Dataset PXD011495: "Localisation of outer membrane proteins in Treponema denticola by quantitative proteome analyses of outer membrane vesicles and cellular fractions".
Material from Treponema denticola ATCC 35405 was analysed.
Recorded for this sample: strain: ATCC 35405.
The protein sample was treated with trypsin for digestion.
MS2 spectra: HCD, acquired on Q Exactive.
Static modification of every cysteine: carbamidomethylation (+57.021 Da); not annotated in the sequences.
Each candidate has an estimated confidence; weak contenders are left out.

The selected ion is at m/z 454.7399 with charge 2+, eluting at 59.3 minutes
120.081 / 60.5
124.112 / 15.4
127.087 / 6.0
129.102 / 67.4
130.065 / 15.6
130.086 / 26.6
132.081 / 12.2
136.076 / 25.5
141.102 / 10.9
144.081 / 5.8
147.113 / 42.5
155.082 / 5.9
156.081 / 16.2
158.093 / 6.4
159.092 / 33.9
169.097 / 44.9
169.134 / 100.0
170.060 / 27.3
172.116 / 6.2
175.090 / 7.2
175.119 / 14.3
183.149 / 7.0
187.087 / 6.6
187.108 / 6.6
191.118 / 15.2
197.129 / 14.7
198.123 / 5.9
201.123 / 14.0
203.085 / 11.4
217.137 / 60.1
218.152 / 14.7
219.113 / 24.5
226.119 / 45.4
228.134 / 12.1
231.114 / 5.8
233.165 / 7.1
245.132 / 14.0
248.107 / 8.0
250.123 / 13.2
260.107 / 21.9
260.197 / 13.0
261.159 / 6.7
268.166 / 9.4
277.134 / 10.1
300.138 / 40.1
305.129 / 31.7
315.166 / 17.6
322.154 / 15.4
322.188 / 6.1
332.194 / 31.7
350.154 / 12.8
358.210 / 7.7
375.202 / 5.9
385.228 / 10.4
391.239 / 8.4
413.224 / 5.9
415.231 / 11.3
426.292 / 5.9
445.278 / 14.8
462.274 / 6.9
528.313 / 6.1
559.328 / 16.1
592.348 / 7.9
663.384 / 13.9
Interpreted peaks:
y1-H2O: 129.102
y1-NH3: 130.086
imm. Y: 136.076
y1: 147.113
imm. W: 159.092
y2: 260.197
a2: 322.154
b2: 350.154
y3: 391.239
y4: 462.274
y5: 559.328
Top candidate: WYPAMIK [near certain]
Molecular formula: C45H65N9O9S
Monoisotopic mass: 907.4626 Da
Matched intensity: 23%
Backbone bonds with an ion: 5 of 6
From protein: TPR domain protein (TDE_0043, Q73RP2)
Position in protein: 240-246
Measured neutral mass: 907.465 Da
Order taken from the database: W1-Y2